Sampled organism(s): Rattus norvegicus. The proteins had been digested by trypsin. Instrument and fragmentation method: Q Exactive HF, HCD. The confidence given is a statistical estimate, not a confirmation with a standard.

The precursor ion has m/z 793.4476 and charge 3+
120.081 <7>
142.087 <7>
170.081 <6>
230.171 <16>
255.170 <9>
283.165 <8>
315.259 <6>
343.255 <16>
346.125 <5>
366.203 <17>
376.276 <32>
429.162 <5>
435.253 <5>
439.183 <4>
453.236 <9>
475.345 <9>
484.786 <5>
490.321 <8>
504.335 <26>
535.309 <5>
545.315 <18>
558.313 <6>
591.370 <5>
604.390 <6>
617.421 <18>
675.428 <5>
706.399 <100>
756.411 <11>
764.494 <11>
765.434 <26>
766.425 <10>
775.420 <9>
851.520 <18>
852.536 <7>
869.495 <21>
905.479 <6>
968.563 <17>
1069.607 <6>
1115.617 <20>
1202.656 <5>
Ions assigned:
376.28	y1 +K(tmt)
504.34	y2 +Q
617.42	y3 +I
764.49	y4 +F
851.52	y5 +S
545.32	b3 +(tmt)-DSL
756.41	b6 +PGG
869.50	b7 +I
968.56	b8 +V
1069.61	b9 +T
346.13	internal TDE
120.08	immonium F
230.17	tag ion
Best candidate: (tmt)-DSLPGGIVTDETLSFIQK(tmt) (99%)
Mods: a TMT 6/10/11-plex tag on the N-terminus and a TMT 6/10/11-plex tag on K18
Chemical formula: C101[13C]8H178N22[15N]2O34
Monoisotopic mass: 2377.3146 Da
Precursor error: +2.7 ppm
Organism: Rattus norvegicus
Precursor neutral mass: 2377.321 Da
Residues whose order the peaks leave open: D1-L3, P4-G6, D10-L13